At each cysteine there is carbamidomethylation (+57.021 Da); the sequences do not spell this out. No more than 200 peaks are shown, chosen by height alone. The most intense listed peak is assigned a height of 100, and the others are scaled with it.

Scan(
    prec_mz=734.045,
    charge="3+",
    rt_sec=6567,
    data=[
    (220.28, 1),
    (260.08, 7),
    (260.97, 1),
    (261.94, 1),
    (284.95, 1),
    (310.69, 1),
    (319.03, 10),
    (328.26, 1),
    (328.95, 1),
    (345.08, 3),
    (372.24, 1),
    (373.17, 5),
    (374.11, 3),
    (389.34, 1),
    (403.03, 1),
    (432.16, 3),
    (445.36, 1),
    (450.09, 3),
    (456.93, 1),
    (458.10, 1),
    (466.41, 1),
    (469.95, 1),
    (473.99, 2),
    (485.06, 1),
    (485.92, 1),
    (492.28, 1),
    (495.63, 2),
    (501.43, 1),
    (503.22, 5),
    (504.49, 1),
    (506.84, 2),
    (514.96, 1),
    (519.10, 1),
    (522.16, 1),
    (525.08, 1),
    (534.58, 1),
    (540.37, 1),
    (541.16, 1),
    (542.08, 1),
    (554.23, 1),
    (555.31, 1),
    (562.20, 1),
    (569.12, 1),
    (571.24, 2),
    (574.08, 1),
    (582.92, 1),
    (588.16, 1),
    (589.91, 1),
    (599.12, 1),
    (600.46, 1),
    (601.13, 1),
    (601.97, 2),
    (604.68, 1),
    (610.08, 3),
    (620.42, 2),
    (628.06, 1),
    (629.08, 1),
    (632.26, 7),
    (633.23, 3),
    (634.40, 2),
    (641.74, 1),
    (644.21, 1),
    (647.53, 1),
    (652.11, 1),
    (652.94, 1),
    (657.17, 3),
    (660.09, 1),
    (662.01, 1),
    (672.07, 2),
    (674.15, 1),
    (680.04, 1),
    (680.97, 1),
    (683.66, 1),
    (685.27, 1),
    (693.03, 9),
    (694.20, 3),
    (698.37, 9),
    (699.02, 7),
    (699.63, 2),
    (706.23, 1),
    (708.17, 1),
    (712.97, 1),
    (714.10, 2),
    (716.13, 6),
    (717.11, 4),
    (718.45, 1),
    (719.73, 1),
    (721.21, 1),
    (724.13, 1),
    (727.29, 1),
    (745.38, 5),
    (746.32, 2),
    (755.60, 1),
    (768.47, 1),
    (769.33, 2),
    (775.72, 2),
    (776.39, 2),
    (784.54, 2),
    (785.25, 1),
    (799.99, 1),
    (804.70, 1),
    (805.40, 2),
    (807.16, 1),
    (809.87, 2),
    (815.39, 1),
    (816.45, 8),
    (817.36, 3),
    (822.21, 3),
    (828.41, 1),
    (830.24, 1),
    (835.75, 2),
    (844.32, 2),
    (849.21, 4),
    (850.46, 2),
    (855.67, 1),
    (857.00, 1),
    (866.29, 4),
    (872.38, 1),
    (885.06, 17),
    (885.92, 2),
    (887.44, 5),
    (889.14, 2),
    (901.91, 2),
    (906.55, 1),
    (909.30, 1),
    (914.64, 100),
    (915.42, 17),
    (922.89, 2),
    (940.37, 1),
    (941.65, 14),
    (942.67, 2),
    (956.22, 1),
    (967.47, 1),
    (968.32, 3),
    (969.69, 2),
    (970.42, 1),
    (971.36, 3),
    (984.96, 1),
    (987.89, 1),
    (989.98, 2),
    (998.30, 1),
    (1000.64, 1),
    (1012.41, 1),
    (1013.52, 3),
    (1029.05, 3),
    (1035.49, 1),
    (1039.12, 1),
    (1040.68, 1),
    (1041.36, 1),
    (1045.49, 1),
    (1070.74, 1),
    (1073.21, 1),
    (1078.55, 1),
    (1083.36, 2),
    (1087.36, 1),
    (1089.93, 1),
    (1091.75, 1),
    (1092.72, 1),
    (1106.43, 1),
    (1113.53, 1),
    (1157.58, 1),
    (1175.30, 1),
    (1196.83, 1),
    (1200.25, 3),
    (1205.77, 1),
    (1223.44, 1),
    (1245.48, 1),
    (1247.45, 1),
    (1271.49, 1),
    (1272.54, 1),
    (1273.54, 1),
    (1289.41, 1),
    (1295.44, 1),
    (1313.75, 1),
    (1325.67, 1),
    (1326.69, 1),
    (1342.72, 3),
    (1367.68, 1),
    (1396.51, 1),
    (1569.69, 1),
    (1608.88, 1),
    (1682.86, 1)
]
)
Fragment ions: 319.03 y3+, 432.16 y4+, 503.22 y5+, 632.26 y6+, 745.38 y7+, 816.45 y8+, 887.44 y9+, 914.64 y17++, 260.08 b3+, 373.17 b4+, 693.03 b13++, 885.06 b17++, 941.65 b18++, 633.23 y6+ isotope, 746.32 y7+ isotope
Suggested sequence: SGDIPPYPEMILAAIEALGDK
P(correct): 0.50
Runners-up: SGDIPPYPEMIIAAIEALGDK (0.50)
Leucine and isoleucine cannot be told apart here.
Measured neutral mass: 2199.113 Da

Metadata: Only two runs are present: one labelled as a control and one labelled 'PDSSalt', probably a salt treatment or a different sample type. The proteins had been digested by trypsin. Tandem mass spectra were obtained by CID. MS2 resolution: low (0.5 m/z tolerance).